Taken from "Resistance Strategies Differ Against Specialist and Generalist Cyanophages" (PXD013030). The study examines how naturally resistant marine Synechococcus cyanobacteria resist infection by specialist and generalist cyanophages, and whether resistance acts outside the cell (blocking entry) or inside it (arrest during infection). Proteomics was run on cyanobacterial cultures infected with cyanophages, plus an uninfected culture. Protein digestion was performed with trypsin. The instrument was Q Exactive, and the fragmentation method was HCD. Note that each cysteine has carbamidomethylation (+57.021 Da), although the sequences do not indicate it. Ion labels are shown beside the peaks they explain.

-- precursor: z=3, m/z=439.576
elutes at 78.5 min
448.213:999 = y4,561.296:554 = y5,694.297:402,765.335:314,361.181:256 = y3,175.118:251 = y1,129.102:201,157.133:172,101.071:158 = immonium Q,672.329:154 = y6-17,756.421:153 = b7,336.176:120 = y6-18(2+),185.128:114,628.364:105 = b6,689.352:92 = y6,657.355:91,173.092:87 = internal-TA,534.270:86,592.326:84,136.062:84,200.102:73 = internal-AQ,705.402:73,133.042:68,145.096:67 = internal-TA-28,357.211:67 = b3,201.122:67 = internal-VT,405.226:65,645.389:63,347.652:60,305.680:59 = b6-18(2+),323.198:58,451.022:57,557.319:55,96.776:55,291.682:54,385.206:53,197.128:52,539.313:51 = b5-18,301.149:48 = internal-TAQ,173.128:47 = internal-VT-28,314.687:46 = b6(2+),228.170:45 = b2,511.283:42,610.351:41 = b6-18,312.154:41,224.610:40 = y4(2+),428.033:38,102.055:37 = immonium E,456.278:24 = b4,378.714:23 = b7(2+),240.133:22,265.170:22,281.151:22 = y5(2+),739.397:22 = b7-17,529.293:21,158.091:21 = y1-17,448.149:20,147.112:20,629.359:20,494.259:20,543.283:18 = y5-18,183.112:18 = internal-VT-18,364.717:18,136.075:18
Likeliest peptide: VKEVTAQLSGER
Estimated confidence: secure
Alternatives: -
Modified residues: none; Formula: C55H97N17O20; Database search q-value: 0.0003; Order taken from the database: V1-K2, T5-A6, G10-E11